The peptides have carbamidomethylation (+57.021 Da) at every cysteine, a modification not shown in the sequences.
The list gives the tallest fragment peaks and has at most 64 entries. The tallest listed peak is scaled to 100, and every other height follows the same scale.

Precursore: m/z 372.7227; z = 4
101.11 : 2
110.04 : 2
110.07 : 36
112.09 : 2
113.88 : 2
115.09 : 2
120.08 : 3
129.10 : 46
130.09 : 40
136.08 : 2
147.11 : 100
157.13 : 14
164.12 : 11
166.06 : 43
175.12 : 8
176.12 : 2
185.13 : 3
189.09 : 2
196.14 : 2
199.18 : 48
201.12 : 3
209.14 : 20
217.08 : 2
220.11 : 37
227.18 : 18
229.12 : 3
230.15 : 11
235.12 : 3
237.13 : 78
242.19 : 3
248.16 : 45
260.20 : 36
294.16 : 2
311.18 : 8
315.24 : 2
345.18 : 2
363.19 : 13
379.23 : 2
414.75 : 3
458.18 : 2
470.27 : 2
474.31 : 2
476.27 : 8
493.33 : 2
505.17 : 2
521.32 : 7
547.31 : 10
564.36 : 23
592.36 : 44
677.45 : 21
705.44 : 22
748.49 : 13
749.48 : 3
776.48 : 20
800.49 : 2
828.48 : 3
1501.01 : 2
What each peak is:
y1+ +K: 147.11
y2+ +T: 248.16
y3+ +D: 363.19
y4+ +L: 476.27
b2+ +VH: 237.13
b5+ +PGR: 547.31
b7++ +PI: 379.23
b8+ +A: 828.48
b8++: 414.75
y1-H2O+: 129.10
y1-NH3+: 130.09
y2-H2O+: 230.15
y3-H2O+: 345.18
a2+: 209.14
a8+: 800.49
IA-CO internal: 157.13
IA internal: 185.13
DT-CO internal: 189.09
LD-CO internal: 201.12
DT internal: 217.08
LD internal: 229.12
HP internal: 235.12
PGR internal: 311.18
PGRPI internal: 521.32
PGRPIA internal: 592.36
imm K: 101.11
imm H: 110.07
imm R-NH3: 112.09
Interpretation: VHPGRPIAIALDTK
P(correct): 99%
Formula: C67H114N20O18
Precursor mass error: -0.2 ppm
Matched intensity: 61%
Bonds covered: 8 of 13
Protein's organism: Neurospora crassa
Order not shown by the fragments: V1-H2, P3-R5, P6-I7, I9-A10

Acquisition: The sample analysed here came from Neurospora crassa. The protease used was trypsin. Which instrument? Q Exactive.